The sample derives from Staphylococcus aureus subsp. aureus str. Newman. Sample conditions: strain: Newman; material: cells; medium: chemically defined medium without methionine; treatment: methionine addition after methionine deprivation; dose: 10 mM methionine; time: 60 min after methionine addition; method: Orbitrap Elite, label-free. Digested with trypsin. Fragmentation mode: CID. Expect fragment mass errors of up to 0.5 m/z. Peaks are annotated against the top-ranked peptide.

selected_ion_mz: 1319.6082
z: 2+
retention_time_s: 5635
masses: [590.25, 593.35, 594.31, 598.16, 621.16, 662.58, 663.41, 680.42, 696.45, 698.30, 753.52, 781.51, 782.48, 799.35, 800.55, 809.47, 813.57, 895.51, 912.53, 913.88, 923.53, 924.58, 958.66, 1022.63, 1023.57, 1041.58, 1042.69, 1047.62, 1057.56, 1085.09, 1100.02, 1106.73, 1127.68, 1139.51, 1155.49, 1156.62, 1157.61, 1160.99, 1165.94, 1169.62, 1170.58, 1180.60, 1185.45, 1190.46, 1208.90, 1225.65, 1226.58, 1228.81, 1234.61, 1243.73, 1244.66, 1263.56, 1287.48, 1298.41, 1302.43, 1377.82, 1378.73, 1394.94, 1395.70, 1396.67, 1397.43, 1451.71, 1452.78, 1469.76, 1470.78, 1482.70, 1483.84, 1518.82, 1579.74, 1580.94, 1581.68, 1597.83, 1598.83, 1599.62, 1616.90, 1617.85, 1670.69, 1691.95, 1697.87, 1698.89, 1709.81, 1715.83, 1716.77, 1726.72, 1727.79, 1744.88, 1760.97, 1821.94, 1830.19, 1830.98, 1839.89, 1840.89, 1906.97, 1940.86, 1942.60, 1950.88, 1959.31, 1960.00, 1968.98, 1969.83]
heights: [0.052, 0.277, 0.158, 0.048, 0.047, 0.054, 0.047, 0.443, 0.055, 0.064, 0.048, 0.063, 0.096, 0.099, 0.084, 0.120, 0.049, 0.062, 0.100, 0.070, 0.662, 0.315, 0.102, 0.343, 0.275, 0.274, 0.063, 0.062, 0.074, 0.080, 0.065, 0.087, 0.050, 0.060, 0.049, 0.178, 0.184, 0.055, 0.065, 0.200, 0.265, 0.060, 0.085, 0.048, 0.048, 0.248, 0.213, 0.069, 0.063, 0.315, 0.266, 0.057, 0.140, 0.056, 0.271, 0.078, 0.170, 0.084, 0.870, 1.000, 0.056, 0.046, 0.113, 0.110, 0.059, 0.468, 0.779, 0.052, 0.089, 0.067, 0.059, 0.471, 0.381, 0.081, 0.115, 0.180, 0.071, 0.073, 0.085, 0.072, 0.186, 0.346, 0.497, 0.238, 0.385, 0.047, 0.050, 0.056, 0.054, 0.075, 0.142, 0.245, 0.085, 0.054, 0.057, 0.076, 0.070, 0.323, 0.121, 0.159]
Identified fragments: y4 at 593.35, y5 at 680.42, y11++ at 698.30, b7-H2O at 781.51, b7-NH3 at 782.48, b7 at 799.35, y6 at 809.47, b8-NH3 at 895.51, b8 at 912.53, y7 at 923.53, y7 M+1 at 924.58, y8 at 1022.63, b9 at 1041.58, b9 M+1 at 1042.69, y18++ at 1106.73, b10-NH3 at 1139.51, b10 at 1156.62, y9 at 1169.62, b11-H2O at 1225.65, b11 at 1243.73, b11 M+1 at 1244.66, y11-H2O at 1377.82, y11-NH3 at 1378.73, y11 at 1395.70, b13-H2O at 1451.71, b13-NH3 at 1452.78, b13 at 1469.76, b13 M+1 at 1470.78, y12 at 1482.70, y13-H2O at 1579.74, y13-H2O M+1 at 1580.94, y13 at 1597.83, y13 M+1 at 1598.83, b14 at 1616.90, b15-H2O at 1697.87, y14-NH3 at 1709.81, b15 at 1715.83, y14 at 1726.72, y15-H2O at 1821.94, y15 at 1839.89, b17-H2O at 1940.86, y16-H2O at 1950.88, y16 at 1968.98, y16 M+1 at 1969.83
Proposed sequence: VVEVNEELEDSPEFVNESPYE(cam)K, probability 0.55 or VVEVNEELEDSPEFVNESPYEK(cam), probability 0.15 or something else, probability 0.30
The peaks do not settle the modification site.
Observed mass: 2637.202 Da